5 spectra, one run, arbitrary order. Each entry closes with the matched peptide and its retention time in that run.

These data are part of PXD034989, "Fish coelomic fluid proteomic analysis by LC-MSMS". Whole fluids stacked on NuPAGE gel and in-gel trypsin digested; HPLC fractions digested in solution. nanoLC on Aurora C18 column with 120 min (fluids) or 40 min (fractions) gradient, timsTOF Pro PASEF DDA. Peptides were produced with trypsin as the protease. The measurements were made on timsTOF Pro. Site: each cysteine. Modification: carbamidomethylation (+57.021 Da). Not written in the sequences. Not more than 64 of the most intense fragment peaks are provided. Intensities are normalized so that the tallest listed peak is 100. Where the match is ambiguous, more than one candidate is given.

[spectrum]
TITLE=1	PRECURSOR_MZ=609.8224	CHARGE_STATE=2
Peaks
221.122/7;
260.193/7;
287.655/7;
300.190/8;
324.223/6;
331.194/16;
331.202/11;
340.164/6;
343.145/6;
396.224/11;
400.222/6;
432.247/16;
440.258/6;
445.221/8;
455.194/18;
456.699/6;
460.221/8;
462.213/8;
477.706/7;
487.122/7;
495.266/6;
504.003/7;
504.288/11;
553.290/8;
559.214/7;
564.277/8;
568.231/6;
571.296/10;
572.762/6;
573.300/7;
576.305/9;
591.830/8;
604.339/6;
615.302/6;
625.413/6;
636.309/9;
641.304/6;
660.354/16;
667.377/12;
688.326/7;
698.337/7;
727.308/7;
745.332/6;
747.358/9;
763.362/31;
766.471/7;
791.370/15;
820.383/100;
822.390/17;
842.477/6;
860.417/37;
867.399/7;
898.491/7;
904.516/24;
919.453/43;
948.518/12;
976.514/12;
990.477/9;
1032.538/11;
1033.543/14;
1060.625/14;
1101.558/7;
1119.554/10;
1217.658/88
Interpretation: VSLVCEVTSPK
Estimated confidence: 99%
Lower-ranked matches: none found
Marked peaks: b(3) = 300.190, y(3) = 331.194, y(4) = 432.247, int(SLVC) = 460.221, y(6) = 660.354, b(6) = 688.326, y(7) = 820.383, y(8) = 919.453, y(9) = 1032.538, y(9) iso1 = 1033.543, y(10)-H2O = 1101.558, y(10) = 1119.554
tR = 43.5 min

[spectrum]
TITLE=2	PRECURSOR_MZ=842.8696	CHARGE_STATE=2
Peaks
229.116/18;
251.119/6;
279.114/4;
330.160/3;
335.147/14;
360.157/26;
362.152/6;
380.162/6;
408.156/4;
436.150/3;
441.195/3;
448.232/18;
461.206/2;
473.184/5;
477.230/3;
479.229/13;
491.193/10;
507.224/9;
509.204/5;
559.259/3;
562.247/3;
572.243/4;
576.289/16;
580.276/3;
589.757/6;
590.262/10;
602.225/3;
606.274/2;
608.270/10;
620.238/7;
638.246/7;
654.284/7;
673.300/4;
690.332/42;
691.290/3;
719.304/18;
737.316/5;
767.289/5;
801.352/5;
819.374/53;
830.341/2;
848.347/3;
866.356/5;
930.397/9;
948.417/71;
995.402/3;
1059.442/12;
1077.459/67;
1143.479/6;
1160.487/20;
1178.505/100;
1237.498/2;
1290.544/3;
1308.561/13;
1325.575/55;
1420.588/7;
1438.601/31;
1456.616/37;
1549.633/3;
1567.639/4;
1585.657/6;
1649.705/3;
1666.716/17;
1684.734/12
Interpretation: VEMFTEEENQLCR
Estimated confidence: 99%
Lower-ranked matches: none found
Marked peaks: b(2) = 229.116, int(MF-CO) = 251.119, int(MF) = 279.114, y(2) = 335.147, b(3) = 360.157, int(MFT-H2O) = 362.152, int(MFT) = 380.162, int(EMF) = 408.156, y(3) = 448.232, a(4) = 479.229, b(4) = 507.224, int(EMFT) = 509.204, y(4)-NH3 = 559.259, y(4) = 576.289, a(5) = 580.276, y(9)²⁺ = 589.757, b(5)-H2O = 590.262, b(5) = 608.270, y(10)-H2O²⁺ = 654.284, y(5)-NH3 = 673.300, y(5) = 690.332, b(6)-H2O = 719.304, b(6) = 737.316, y(6) = 819.374, b(7)-H2O = 848.347, b(7) = 866.356, y(7)-H2O = 930.397, y(7) = 948.417, b(8) = 995.402, y(8)-H2O = 1059.442, y(8) = 1077.459, y(9)-H2O = 1160.487, y(9) = 1178.505, b(10) = 1237.498, y(10) = 1325.575, y(11)-H2O = 1438.601, y(11) = 1456.616, y(12)-H2O = 1567.639, y(12) = 1585.657, p = 1684.734
tR = 53.0 min

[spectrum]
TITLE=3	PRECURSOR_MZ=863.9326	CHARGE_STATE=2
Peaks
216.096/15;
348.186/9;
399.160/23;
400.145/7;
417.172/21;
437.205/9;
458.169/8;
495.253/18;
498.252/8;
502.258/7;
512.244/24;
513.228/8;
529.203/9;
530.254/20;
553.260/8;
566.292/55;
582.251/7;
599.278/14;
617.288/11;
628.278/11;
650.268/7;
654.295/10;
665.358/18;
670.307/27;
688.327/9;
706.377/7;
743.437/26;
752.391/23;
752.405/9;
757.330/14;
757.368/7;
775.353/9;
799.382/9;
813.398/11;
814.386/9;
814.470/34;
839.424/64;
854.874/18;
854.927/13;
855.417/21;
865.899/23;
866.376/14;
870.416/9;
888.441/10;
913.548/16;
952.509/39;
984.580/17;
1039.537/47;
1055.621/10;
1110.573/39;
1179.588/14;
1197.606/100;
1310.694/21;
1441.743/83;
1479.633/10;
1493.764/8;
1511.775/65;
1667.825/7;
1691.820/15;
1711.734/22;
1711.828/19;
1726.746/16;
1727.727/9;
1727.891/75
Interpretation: NTNSLSASLSSVAFNSK
Estimated confidence: 99%
Lower-ranked matches: none found
Marked peaks: b(2) = 216.096, y(3) = 348.186, b(4)-H2O = 399.160, b(4)-NH3 = 400.145, b(4) = 417.172, y(4) = 495.253, a(5) = 502.258, b(5)-H2O = 512.244, b(5)-NH3 = 513.228, b(5) = 530.254, y(5) = 566.292, b(6)-H2O = 599.278, b(6) = 617.288, y(6) = 665.358, b(7)-H2O = 670.307, b(7) = 688.327, y(7) = 752.391, b(8) = 775.353, y(8) = 839.424, p-H2O²⁺ = 854.927, p-NH3²⁺ = 855.417, b(9)-H2O = 870.416, b(9) = 888.441, y(9) = 952.509, y(10) = 1039.537, y(11) = 1110.573, y(12)-H2O = 1179.588, y(12) = 1197.606, y(13) = 1310.694, y(15)-H2O = 1493.764, y(15) = 1511.775
tR = 61.7 min

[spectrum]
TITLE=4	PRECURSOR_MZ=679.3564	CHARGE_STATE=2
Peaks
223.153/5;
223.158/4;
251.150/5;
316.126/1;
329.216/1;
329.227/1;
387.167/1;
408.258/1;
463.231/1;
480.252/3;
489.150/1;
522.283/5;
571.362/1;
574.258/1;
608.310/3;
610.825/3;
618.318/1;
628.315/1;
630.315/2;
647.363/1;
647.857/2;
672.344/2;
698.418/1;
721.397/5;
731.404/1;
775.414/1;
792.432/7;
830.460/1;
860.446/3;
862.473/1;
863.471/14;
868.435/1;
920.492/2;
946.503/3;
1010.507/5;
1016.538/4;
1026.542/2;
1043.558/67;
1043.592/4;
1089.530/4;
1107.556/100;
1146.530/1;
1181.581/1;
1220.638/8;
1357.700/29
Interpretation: HIPM[Oxidation]AALQTGFR
Estimated confidence: 99%
Lower-ranked matches: none found
Marked peaks: a(2) = 223.153, b(2) = 251.150, int(PM[Oxidation]AA) = 387.167, y(4)-NH3 = 463.231, y(4) = 480.252, y(5) = 608.310, y(11)²⁺ = 610.825, y(6) = 721.397, y(7)-NH3 = 775.414, y(7) = 792.432, b(8)-H2O = 860.446, y(8) = 863.471, y(9)-CH4SO = 946.503, y(9) = 1010.507, y(10)-CH4SO = 1043.558, y(10) = 1107.556, y(11) = 1220.638, p = 1357.700
tR = 37.2 min

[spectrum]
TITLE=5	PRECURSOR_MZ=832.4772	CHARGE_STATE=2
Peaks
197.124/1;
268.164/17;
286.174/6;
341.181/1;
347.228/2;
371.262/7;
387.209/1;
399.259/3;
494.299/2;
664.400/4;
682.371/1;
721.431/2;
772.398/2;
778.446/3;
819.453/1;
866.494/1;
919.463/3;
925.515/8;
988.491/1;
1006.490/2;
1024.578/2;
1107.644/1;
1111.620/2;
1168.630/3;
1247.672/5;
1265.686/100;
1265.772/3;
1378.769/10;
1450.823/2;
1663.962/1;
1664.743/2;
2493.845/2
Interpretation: ITALPGSVFNGLFSIK
Estimated confidence: 99%
Lower-ranked matches: none found
Marked peaks: b(3)-H2O = 268.164, b(3) = 286.174, int(PGSV) = 341.181, y(3) = 347.228, a(4) = 371.262, b(4) = 399.259, y(4) = 494.299, y(6) = 664.400, b(8)-H2O = 721.431, y(7) = 778.446, y(8) = 925.515, y(9) = 1024.578, y(10) = 1111.620, y(11) = 1168.630, y(12)-H2O = 1247.672, y(12) = 1265.686, y(13) = 1378.769
tR = 93.6 min